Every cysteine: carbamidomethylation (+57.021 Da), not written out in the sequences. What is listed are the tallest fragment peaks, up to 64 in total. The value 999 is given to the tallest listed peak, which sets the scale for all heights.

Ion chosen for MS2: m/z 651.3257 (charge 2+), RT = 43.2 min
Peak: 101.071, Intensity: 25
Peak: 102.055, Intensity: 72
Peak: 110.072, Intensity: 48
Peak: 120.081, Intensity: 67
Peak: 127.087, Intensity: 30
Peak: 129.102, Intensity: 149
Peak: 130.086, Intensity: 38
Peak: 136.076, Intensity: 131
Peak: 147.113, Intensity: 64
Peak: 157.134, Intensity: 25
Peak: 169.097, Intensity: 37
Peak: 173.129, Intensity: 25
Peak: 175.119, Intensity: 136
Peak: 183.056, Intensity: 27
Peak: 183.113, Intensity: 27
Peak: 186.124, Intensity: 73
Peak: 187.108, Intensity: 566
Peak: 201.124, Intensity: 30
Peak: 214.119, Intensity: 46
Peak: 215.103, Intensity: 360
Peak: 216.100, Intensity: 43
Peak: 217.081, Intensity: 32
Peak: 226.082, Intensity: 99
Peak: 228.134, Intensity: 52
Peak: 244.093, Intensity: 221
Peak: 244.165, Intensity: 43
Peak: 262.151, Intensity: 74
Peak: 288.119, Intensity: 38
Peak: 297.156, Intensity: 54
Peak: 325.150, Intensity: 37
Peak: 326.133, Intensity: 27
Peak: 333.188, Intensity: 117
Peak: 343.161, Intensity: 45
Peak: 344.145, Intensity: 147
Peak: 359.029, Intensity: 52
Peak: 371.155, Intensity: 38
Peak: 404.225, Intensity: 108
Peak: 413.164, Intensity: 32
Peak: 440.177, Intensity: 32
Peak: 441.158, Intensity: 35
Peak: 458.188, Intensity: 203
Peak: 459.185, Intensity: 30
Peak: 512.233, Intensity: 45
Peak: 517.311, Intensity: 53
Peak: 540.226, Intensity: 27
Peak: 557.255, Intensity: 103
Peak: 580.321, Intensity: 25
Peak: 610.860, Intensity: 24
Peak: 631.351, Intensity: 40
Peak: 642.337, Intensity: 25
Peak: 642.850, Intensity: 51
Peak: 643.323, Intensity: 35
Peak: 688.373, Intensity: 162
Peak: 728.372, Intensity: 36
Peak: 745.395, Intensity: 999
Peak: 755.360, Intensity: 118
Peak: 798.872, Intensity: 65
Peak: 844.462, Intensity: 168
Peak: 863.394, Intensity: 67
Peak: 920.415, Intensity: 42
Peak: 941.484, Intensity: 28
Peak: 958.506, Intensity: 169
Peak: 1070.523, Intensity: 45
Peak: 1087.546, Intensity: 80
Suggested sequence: DVENVGGNLAASR [0.99]
Modifications: none | Mass error: -0.2 ppm | Share of listed intensity explained: 74% | Observed mass: 1300.637 Da | Order not shown by the fragments: D1-V2
Identified fragments: y1 +R 175.119 | y2 +S 262.151 | y3 +A 333.188 | y4 +A 404.225 | y5 +L 517.311 | y6 +N 631.351 | y7 +G 688.373 | y8 +G 745.395 | y9 +V 844.462 | y10 +N 958.506 | y11 +E 1087.546 | b2 +DV 215.103 | b3 +E 344.145 | b4 +N 458.188 | b5 +V 557.255 | y8-NH3 728.372 | y10-NH3 941.484 | y11-NH3 1070.523 | b3-H2O 326.133 | b4-H2O 440.177 | b4-NH3 441.158 | b5-NH3 540.226 | a2 187.108 | internal NV-CO 186.124 | internal NV 214.119 | internal EN-CO 216.100 | internal EN-H2O 226.082 | internal NL 228.134 | internal EN 244.093 | internal VEN-H2O 325.150 | internal VEN 343.161 | immonium E 102.055

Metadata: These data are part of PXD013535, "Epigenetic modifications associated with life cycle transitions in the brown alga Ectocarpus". Sample species: Ectocarpus siliculosus. Recorded for this sample: strain: Ec32; material: histones from isolated nuclei; extract: acid-extracted histones, SDS-PAGE gel band, protease digest. Protein cleavage by trypsin. Measured on Q Exactive HF-X (HCD).